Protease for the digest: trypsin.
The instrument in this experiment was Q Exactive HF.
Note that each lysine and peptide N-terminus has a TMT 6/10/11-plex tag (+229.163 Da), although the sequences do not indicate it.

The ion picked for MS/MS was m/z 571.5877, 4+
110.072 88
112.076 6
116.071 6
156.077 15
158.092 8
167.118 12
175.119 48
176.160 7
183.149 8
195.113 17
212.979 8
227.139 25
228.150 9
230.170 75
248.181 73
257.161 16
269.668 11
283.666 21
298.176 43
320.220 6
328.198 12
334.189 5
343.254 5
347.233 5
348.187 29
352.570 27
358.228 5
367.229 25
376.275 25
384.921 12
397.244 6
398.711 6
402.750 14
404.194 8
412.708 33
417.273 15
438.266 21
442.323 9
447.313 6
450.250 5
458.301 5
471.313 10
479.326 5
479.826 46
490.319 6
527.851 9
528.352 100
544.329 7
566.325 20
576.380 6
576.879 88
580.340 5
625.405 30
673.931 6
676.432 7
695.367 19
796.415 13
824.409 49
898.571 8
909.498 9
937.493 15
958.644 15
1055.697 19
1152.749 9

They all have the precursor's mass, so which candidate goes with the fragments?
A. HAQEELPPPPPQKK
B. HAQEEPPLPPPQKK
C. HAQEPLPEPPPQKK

A fits best.

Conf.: 99%
What each peak is: 110.072: Imm-H; 167.118: internal PP-CO; 195.113: internal PP; 230.170: cleaved tag; 283.666: b3++; 320.220: y4+++; 348.187: b4++; 352.570: y5+++; 367.229: b1; 376.275: y1; 384.921: y6+++; 404.194: b5-NH3++; 412.708: b5++; 417.273: y7+++; 438.266: b2; 471.313: y4-NH3++; 479.826: y4++; 528.352: y5++; 566.325: b3; 576.879: y6++; 625.405: y7++; 673.931: y8++; 695.367: b4; 796.415: a5; 824.409: b5; 909.498: a6; 937.493: b6; 958.644: y4; 1055.697: y5; 1152.749: y6